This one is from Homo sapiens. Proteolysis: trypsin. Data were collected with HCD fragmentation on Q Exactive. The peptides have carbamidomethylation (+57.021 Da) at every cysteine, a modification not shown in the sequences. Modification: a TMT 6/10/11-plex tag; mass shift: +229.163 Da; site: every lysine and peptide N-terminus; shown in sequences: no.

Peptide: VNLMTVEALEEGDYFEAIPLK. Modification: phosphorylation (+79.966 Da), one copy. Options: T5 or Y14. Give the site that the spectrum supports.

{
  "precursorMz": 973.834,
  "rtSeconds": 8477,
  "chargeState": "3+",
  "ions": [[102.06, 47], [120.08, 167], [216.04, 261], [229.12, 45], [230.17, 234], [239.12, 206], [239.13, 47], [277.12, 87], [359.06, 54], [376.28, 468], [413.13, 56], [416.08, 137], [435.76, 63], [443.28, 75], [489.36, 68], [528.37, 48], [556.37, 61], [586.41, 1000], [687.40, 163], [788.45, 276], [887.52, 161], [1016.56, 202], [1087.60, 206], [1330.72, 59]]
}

A modification at Y14 accounts for b5+ at 788.45, b7+ at 1016.56 and b8+ at 1087.60, whereas one at T5 does not. Y14 carries the modification: VNLMTVEALEEGDY(+79.97)FEAIPLK.

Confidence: 99%
Ion assignments:
E immonium 102.06
F immonium 120.08
Y(ph) immonium 216.04
internal VE 229.12
cleaved tag 230.17
internal FE 277.12
internal DY(+79.97) 359.06
y1+ 376.28
internal GDY(+79.97) 416.08
b2+ 443.28
y2+ 489.36
a3+ 528.37
b3+ 556.37
y3+ 586.41
b4+ 687.40
b5+ 788.45
b6+ 887.52
b7+ 1016.56
b8+ 1087.60